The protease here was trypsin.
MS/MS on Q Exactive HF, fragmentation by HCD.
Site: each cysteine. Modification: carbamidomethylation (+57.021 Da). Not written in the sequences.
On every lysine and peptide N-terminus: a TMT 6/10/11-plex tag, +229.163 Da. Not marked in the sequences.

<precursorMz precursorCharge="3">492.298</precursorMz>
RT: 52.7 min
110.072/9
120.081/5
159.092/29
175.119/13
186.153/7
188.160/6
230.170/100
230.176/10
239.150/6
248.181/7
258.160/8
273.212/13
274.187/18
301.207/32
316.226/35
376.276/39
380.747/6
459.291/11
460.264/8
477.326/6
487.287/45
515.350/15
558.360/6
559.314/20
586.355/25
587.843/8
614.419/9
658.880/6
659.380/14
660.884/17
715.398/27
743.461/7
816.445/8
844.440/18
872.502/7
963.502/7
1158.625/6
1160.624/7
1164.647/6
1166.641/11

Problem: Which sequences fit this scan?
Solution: AWVEEVRK
Est. probability: 0.99
Other candidates: -

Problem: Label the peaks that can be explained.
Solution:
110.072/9 unassigned
120.081/5 unassigned
159.092/29 Imm-W
175.119/13 unassigned
186.153/7 unassigned
188.160/6 unassigned
230.170/100 cleaved tag
230.176/10 unassigned
239.150/6 unassigned
248.181/7 unassigned
258.160/8 unassigned
273.212/13 a1
274.187/18 unassigned
301.207/32 b1
316.226/35 y3 2+
376.276/39 y1
380.747/6 y4 2+
459.291/11 a2
460.264/8 unassigned
477.326/6 unassigned
487.287/45 b2
515.350/15 y2-NH3
558.360/6 a3
559.314/20 unassigned
586.355/25 b3
587.843/8 y7 2+
614.419/9 y3-NH3
658.880/6 unassigned
659.380/14 unassigned
660.884/17 unassigned
715.398/27 b4
743.461/7 y4-NH3
816.445/8 a5
844.440/18 b5
872.502/7 y5-NH3
963.502/7 unassigned
1158.625/6 unassigned
1160.624/7 unassigned
1164.647/6 unassigned
1166.641/11 unassigned

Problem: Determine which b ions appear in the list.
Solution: b1, b2, b3, b4 and b5.

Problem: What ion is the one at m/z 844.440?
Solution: The signal at m/z 844.440 corresponds to b5, namely the first 5 residues (AWVEE), charge 1+.

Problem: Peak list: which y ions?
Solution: y1, y3, y4 and y7.

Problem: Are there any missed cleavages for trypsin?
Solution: 1, namely after R7.